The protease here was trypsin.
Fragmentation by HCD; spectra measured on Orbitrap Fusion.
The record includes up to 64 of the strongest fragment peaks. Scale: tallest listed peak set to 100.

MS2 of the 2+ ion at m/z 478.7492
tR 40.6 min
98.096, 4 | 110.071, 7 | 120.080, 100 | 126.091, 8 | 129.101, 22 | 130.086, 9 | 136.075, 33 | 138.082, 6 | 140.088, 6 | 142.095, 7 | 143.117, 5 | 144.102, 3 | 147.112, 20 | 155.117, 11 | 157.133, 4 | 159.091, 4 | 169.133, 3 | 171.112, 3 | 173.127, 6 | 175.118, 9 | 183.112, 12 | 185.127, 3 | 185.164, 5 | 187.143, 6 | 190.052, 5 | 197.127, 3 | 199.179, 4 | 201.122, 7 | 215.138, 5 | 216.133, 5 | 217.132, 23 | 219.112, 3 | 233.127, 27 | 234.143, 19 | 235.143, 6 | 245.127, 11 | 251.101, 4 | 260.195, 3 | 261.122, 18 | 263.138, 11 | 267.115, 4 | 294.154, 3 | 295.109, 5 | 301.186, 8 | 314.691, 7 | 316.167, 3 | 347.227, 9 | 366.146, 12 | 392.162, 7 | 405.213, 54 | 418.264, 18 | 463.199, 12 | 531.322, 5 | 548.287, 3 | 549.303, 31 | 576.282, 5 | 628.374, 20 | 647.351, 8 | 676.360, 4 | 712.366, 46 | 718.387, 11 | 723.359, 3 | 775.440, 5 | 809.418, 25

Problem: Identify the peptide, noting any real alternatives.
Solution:
  FPYMALSK [99%]

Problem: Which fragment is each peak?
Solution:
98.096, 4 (?) | 110.071, 7 (?) | 120.080, 100 (immonium F) | 126.091, 8 (?) | 129.101, 22 (y1-H2O) | 130.086, 9 (y1-NH3) | 136.075, 33 (immonium Y) | 138.082, 6 (?) | 140.088, 6 (?) | 142.095, 7 (?) | 143.117, 5 (?) | 144.102, 3 (?) | 147.112, 20 (y1) | 155.117, 11 (?) | 157.133, 4 (AL-CO internal) | 159.091, 4 (?) | 169.133, 3 (?) | 171.112, 3 (?) | 173.127, 6 (?) | 175.118, 9 (?) | 183.112, 12 (?) | 185.127, 3 (AL internal) | 185.164, 5 (?) | 187.143, 6 (?) | 190.052, 5 (?) | 197.127, 3 (?) | 199.179, 4 (?) | 201.122, 7 (y4-NH3(2+)) | 215.138, 5 (?) | 216.133, 5 (y2-H2O) | 217.132, 23 (a2) | 219.112, 3 (?) | 233.127, 27 (PY-CO internal) | 234.143, 19 (y2) | 235.143, 6 (?) | 245.127, 11 (b2) | 251.101, 4 (?) | 260.195, 3 (?) | 261.122, 18 (PY internal) | 263.138, 11 (?) | 267.115, 4 (YM-CO internal) | 294.154, 3 (?) | 295.109, 5 (YM internal) | 301.186, 8 (?) | 314.691, 7 (?) | 316.167, 3 (MAL internal) | 347.227, 9 (y3) | 366.146, 12 (YMA internal) | 392.162, 7 (PYM internal) | 405.213, 54 (y7(2+)) | 418.264, 18 (y4) | 463.199, 12 (PYMA internal) | 531.322, 5 (?) | 548.287, 3 (?) | 549.303, 31 (y5) | 576.282, 5 (PYMAL internal) | 628.374, 20 (?) | 647.351, 8 (?) | 676.360, 4 (?) | 712.366, 46 (y6) | 718.387, 11 (?) | 723.359, 3 (?) | 775.440, 5 (?) | 809.418, 25 (y7)

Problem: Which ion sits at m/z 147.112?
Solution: m/z 147.112 is y1: the last residue (K), charge 1+.

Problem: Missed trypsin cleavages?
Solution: The peptide contains none.

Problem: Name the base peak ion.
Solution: m/z 120.080: immonium F, the immonium ion of phenylalanine.